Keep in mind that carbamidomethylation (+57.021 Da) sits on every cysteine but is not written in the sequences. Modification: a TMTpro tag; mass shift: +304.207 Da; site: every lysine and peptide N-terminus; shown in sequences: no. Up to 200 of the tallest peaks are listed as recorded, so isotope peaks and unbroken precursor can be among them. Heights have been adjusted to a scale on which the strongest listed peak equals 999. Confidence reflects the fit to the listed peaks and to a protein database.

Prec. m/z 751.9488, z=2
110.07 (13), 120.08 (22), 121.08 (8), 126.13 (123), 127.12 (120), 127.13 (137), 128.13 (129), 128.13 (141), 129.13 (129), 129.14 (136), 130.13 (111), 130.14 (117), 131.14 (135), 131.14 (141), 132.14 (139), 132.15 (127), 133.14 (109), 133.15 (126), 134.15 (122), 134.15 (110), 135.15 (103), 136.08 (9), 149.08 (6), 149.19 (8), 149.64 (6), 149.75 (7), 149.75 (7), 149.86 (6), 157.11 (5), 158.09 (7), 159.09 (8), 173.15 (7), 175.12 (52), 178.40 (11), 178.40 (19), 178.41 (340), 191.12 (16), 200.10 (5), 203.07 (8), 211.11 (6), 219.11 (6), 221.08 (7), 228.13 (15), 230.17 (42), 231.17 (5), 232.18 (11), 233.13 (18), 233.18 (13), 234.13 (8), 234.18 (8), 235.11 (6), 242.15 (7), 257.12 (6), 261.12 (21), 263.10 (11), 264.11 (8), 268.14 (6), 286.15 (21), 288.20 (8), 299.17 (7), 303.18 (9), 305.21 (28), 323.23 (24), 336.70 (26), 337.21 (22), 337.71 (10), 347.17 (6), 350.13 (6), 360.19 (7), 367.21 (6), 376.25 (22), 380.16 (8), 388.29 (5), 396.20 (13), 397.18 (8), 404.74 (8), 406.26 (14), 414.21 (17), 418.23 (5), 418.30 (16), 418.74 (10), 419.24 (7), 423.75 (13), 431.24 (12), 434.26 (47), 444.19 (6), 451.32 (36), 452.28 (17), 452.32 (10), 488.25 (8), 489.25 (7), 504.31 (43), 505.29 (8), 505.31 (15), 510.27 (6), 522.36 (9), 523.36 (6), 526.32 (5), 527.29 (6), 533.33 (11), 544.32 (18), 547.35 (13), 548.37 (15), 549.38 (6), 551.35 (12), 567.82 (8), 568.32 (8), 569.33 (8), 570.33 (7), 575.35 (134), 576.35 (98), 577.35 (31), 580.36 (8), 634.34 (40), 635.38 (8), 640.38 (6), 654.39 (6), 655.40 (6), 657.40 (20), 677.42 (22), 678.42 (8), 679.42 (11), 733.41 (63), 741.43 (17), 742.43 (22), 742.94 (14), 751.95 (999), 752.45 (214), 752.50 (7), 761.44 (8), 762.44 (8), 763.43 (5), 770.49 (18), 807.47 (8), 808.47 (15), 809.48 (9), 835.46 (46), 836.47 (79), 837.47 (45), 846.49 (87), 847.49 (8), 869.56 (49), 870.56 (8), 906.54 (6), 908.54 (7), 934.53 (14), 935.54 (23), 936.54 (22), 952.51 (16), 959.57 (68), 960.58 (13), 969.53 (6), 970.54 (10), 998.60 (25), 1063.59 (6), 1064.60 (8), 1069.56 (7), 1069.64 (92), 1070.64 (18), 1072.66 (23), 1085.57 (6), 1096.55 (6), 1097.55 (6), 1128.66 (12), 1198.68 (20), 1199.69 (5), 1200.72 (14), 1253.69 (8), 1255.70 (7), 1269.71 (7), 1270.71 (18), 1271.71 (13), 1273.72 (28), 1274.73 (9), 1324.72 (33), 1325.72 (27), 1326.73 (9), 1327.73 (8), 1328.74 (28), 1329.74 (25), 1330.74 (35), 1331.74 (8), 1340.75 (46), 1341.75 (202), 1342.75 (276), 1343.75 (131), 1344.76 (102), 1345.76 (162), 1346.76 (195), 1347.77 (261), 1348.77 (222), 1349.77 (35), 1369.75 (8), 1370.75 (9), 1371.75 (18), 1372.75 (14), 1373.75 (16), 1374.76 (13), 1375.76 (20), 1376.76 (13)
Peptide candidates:
1. EAEVLLLQQR | almost certain, 99%
Molecular formula: C60[13C]7H116N16[15N]2O20; Share of listed intensity explained: 52%; Taxon: Homo sapiens; Stretches of unproven order: none
What each peak is: y1+ at 175.12 | y2+ at 303.18 | y3+ at 431.24 | y4+ at 544.32 | y5+ at 657.40 | y6+ at 770.49 | y7+ at 869.56 | y8+ at 998.60 | y9+ at 1069.64 | b1+ at 434.26 | b2+ at 505.29 | b3+ at 634.34 | b4+ at 733.41 | b5+ at 846.49 | b6+ at 959.57 | b7+ at 1072.66 | b8+ at 1200.72 | y1-H2O+ at 157.11 | y1-NH3+ at 158.09 | y2-NH3+ at 286.15 | y3-NH3+ at 414.21 | y4-NH3+ at 527.29 | y5-NH3+ at 640.38 | a1+ at 406.26 | parent-H2O++ at 742.94 | parent++ at 751.95 | cleaved tag at 305.21 | tag reporter at 126.13 | tag reporter at 127.12 | tag reporter at 127.13 | tag reporter at 128.13 | tag reporter at 128.13 | tag reporter at 129.13 | tag reporter at 129.14 | tag reporter at 130.13 | tag reporter at 130.14 | tag reporter at 131.14 | tag reporter at 131.14 | tag reporter at 132.14 | tag reporter at 132.15 | tag reporter at 133.14 | tag reporter at 133.15 | tag reporter at 134.15 | tag reporter at 134.15 | tag reporter at 135.15 | parent++ isotope at 752.45 | b5+ isotope at 847.49 | y7+ isotope at 870.56 | b6+ isotope at 960.58 | y9+ isotope at 1070.64
Probably mixed in: LDIDSPPITAR [z=2] - b2+ at 533.33 | y6+ at 654.39 | y7+ at 741.43 | b4+ at 761.44 | y9+ at 969.53

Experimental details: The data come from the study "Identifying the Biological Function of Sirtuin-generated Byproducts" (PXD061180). The sample is from Homo sapiens. Protein cleavage by trypsin. Note that the data were acquired on Orbitrap Fusion Lumos with HCD fragmentation.